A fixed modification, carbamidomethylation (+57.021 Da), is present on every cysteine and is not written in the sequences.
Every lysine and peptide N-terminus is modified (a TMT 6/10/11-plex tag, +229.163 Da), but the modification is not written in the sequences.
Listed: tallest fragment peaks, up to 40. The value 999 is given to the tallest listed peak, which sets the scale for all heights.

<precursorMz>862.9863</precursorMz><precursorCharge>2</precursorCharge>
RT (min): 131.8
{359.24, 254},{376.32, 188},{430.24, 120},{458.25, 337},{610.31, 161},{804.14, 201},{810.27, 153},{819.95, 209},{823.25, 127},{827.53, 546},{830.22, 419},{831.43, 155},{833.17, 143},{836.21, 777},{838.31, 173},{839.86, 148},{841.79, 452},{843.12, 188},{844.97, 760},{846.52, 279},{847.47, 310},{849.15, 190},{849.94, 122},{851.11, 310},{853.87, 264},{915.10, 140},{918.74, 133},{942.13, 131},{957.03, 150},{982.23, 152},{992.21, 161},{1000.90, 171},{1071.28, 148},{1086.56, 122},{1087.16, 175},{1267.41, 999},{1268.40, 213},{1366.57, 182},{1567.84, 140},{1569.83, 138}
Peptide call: EVPVNFAEFSK
P(correct): 0.99
Formula: C75[13C]8H127N15[15N]2O22; Calculated mass: 1723.9551 Da; Mass error: +1.7 ppm; Matched intensity: 28%; Bond coverage: 5 of 10; Protein: High mobility group protein B3 (HMGB3, O15347); Residues: 33-43; Taxon: Homo sapiens; Measured neutral mass: 1723.958 Da; Peptide ends: one end was not made by the enzyme; Order not shown by the fragments: P3-F6, A7-E8, F9-S10
Fragment assignments:
- 1267.41: y9
- 458.25: b2
- 853.87: parent-H2O++
- 359.24: b1
- 1268.40: y9 13C
- 376.32: y1
- 1366.57: y10
- 610.31: y3
- 810.27: y5
- 430.24: a2

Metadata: The sample material stems from Homo sapiens. Conditions of this sample: run type: fraction series; material: hiPSC-derived pancreatic endocrine cells and adult pancreatic islets (mixed in TMT pool); extract: basic pH reversed-phase peptide fraction. enzyme=trypsin. Spectra were acquired by CID fragmentation; the instrument was Orbitrap Fusion. The fragment scans are low resolution (about ±0.5 m/z).